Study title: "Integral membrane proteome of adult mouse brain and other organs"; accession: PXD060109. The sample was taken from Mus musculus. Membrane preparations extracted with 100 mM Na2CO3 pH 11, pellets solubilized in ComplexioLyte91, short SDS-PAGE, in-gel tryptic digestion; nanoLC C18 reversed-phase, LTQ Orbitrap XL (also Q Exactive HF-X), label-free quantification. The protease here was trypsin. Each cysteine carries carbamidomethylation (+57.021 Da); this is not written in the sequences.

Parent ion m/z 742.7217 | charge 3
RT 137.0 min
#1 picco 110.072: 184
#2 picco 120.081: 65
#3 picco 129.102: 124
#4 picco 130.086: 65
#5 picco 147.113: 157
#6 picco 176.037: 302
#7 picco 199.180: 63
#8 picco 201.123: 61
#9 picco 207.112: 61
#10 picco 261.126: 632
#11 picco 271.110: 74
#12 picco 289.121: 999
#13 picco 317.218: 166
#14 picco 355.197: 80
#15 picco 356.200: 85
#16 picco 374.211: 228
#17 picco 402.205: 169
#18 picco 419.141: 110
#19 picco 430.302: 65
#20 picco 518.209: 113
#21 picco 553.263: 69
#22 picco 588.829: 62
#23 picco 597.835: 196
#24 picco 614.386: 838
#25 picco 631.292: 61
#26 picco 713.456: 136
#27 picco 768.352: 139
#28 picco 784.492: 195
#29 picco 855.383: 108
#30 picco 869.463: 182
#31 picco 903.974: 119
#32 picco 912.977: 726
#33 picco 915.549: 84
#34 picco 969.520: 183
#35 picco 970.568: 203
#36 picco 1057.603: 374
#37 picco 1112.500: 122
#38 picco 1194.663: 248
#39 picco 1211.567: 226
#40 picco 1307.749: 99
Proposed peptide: [Formyl]-M[Oxidation]LISSEDVLHSWAVPSLGLK (90%)
Modifications: formylation on the N-terminus and oxidation on M1 | Bond coverage: 14 of 19 | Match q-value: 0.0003
Fragment assignments: immonium H (110.072); y1-H2O (129.102); y1-NH3 (130.086); y1 (147.113); b1 (176.037); internal-IS (201.123); a2 (261.126); b2-H2O (271.110); b2 (289.121); y3 (317.218); internal-AVPS (355.197); a3 (374.211); b3 (402.205); internal-SSED (419.141); y4 (430.302); y11-H2O(2+) (588.829); y11(2+) (597.835); y6 (614.386); y7 (713.456); y8 (784.492); y16(2+) (869.463); y17-H2O(2+) (903.974); y17(2+) (912.977); y18(2+) (969.520); y9 (970.568); y10 (1057.603); y11 (1194.663); y12 (1307.749)